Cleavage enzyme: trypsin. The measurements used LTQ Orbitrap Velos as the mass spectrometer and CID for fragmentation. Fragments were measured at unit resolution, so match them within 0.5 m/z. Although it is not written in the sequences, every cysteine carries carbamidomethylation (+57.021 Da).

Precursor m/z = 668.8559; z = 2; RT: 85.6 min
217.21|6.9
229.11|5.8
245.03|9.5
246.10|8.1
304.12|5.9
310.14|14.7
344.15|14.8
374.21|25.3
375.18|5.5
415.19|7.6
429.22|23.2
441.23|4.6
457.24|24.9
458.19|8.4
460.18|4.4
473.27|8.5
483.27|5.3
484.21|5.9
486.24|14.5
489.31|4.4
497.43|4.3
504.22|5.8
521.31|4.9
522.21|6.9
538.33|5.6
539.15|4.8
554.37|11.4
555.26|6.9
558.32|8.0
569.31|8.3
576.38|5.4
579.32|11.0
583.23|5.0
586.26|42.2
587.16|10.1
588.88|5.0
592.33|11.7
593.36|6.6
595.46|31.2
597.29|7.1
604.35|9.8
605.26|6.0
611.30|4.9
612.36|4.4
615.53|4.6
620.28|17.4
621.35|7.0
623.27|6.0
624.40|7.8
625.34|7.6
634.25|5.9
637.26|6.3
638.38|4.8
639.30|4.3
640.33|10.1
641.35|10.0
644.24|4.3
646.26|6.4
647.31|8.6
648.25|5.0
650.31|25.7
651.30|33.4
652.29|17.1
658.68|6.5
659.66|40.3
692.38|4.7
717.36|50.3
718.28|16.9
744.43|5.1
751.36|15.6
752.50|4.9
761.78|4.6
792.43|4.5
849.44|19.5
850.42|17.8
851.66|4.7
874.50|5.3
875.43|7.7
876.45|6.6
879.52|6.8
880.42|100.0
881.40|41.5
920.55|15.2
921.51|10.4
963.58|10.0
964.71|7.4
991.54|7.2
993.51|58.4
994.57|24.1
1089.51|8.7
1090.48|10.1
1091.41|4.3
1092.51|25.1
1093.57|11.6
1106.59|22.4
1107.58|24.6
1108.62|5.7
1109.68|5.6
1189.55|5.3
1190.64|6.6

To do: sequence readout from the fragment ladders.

The precursor is at m/z 668.8559, its charge is 2+, and its neutral mass is 1335.697 Da.

Here is the y series, read from the C-terminus and starting from water plus a proton (19.018):
y ion 374.21: +355.19 = a stretch that the mass alone does not identify
y ion 489.31: +115.10 = D
y ion 586.26: +96.95 = P
y ion 717.36: +131.10 = M
y ion 880.42: +163.06 = Y
y ion 993.51: +113.09 = L/I
y ion 1092.51: +99.00 = V
y ion 1189.55: +97.04 = P
Step from the last y ion to MH+: 147.15 = F

The b ions, taken from the N-terminus, build up from a proton (1.007):
b2 245.03: +244.02 = a mass that would fit D + E, or F + P, or L/I + M, or M(+15.99) + P
b3 344.15: +99.12 = V
b4 457.24: +113.09 = L/I
b5 620.28: +163.04 = Y
b6 751.36: +131.08 = M
b8 963.58: +212.22 = a mass that would fit D + P, or L/I + V
b ion 1190.64: +227.06 = a mass that would fit A + R, or K/Q + V, or L/I + N
From the final b ion to the whole peptide (MH+ minus water): 128.05 = K/Q

These steps get as far as FPVLYMPD[gap 227.06](K/Q), leaving the gaps open. Leu and Ile weigh the same, so both are written L.

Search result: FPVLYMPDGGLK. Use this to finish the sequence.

- GGL: calculated 227.127, observed 227.06
Calculated mass 1335.690 Da; observed 1335.697 Da.

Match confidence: confident
Ion assignments:
245.03  b2
344.15  b3
374.21  y4
375.18  y4 isotope
429.22  a4
457.24  b4
458.19  b4 isotope
489.31  y5
586.26  y6
587.16  y6 isotope
592.33  a5
595.46  y11++
620.28  b5
621.35  b5 isotope
659.66  precursor-H2O++
717.36  y7
718.28  y7 isotope
751.36  b6
752.50  b6 isotope
880.42  y8
881.40  y8 isotope
963.58  b8
964.71  b8 isotope
993.51  y9
994.57  y9 isotope
1092.51  y10
1093.57  y10 isotope
1189.55  y11
1190.64  b11